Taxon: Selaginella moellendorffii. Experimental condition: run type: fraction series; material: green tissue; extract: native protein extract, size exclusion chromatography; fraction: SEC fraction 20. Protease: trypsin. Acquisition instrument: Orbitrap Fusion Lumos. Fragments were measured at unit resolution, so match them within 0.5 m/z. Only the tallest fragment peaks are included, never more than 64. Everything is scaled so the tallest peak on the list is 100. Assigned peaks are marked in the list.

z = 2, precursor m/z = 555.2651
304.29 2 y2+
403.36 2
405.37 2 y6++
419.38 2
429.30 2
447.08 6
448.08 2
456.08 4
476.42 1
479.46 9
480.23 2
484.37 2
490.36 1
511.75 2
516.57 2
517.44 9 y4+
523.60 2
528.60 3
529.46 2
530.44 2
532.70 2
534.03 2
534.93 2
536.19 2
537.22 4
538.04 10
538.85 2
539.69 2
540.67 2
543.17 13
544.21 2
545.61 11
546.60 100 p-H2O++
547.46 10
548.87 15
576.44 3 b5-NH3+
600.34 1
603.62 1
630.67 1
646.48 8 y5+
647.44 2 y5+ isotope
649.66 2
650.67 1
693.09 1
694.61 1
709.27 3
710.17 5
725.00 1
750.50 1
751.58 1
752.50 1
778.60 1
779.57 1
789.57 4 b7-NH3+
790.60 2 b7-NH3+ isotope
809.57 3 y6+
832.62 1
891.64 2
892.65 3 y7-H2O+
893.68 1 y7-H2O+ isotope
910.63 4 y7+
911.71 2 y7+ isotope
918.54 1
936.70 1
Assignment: QATYENVER
Conf.: 0.99
Modified residues: none
Error: +0.7 ppm
Matched intensity: 48%
Bond coverage: 5 of 8
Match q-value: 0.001
Protein's organism: Selaginella moellendorffii
Neutral mass: 1108.516 Da